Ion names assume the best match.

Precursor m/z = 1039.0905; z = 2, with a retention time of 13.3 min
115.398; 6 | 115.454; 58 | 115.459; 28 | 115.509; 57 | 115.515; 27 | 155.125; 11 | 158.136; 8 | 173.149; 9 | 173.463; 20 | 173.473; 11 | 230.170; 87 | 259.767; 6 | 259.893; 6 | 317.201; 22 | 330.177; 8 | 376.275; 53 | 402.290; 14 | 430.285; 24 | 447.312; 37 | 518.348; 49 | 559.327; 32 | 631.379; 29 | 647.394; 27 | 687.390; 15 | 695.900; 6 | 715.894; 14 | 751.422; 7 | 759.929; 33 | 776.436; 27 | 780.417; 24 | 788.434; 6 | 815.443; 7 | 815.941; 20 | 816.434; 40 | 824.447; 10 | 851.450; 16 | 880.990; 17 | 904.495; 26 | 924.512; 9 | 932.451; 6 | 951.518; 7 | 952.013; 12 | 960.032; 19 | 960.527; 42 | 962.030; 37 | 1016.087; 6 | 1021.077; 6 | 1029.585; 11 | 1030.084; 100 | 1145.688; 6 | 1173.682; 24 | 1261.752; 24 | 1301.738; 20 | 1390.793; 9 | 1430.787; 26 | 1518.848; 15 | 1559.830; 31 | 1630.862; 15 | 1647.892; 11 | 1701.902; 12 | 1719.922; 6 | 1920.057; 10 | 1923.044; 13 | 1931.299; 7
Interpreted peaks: 376.275 is y1 +K(+229.16), 447.312 is y2 +A, 518.348 is y3 +A, 647.394 is y4 +E, 776.436 is y5 +E, 904.495 is y6 +Q, 1261.752 is y7 +K(+229.16), 631.379 is y7++, 1390.793 is y8 +E, 695.900 is y8++, 1518.848 is y9 +Q, 759.929 is y9++, 1647.892 is y10 +E, 824.447 is y10++, 880.990 is y11++ +I, 317.201 is b1 +(+229.16)-S, 430.285 is b2 +I, 559.327 is b3 +E, 687.390 is b4 +Q, 816.434 is b5 +E, 1173.682 is b6 +K(+229.16), 1301.738 is b7 +Q, 1430.787 is b8 +E, 715.894 is b8++, 1559.830 is b9 +E, 780.417 is b9++, 1630.862 is b10 +A, 815.941 is b10++, 1701.902 is b11 +A, 851.450 is b11++, 751.422 is y9-NH3++, 815.443 is y10-H2O++, 402.290 is a2, 788.434 is a5, 1145.688 is a6, 1030.084 is parent-H2O++, 230.170 is whole tag
Proposed sequence: (+229.16)-SIEQEK(+229.16)QEEAAK(+229.16) 0.99
PTMs: a TMT 6/10/11-plex tag on the N-terminus, a TMT 6/10/11-plex tag on K6 and a TMT 6/10/11-plex tag on K12; Elemental formula: C81[13C]12H156N19[15N]3O30; Theoretical neutral mass: 2076.1671 Da; Precursor mass error: -0.3 ppm; Intensity explained: 68%; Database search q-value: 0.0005; Source protein: Proteasome subunit alpha type (CTHT_0069850, G0SHF6); Location: 233-244

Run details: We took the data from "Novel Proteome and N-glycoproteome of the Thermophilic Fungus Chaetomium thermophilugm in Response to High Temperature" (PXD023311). Sample source (organism): Thermochaetoides thermophila. Recorded for this sample: strain: CGMCC 3.17990; material: mycelium; medium: CCM medium; time: 3 days growth; temperature: 30, 50 and 55 °C mixed in one TMT set; fraction: 5. Enzyme used for proteolysis: trypsin. Instrument: Q Exactive Plus (fragmentation by HCD).